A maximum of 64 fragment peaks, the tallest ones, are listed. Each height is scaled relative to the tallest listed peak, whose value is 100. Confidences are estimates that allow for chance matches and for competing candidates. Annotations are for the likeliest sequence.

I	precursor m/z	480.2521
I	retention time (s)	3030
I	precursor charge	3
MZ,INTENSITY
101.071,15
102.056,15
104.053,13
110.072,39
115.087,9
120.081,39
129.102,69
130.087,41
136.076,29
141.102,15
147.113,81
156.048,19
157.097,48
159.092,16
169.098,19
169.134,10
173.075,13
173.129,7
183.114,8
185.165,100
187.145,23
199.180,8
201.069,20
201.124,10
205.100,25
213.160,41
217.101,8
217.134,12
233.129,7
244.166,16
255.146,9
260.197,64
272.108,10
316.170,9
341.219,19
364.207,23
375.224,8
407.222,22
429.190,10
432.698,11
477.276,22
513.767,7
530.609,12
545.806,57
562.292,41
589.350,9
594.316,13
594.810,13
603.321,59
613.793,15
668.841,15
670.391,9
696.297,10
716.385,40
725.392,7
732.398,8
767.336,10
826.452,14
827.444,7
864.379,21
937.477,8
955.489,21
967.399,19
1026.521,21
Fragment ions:
147.113,y(1) +K
260.197,y(2) +I
375.224,y(3) +D
725.392,y(6) +NHV
826.452,y(7) +T
955.489,y(8) +E
1026.521,y(9) +A
513.767,y(9)++
562.292,y(10)++ +P
613.793,y(11)++ +C
213.160,b(2) +VL
316.170,b(3) +C
129.102,y(1)-H2O
130.087,y(1)-NH3
594.316,y(5)-NH3
937.477,y(8)-H2O
185.165,a(2)
272.108,int. CPA
102.056,immonium E
110.072,immonium H
What it could be:
- VLCPAETNHVDIK	very strong, 99%
Mods: none | Theoretical neutral mass: 1437.7286 Da | Matched intensity: 44% | Bond coverage: 9 of 12 | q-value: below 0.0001 | From protein: von Willebrand factor A domain-containing protein 8 (Vwa8, Q8CC88) | Order not fixed by the main ion series: V1-L2, N8-V10

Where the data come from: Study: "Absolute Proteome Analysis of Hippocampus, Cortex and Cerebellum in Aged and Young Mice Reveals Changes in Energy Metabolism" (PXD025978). The sample was sourced from Mus musculus. Sample details: strain: C57BL/10J; extract: SDS lysate, MED FASP LysC and trypsin digest. The proteins had been digested by trypsin. Instrument: Q Exactive HF; fragmentation: HCD.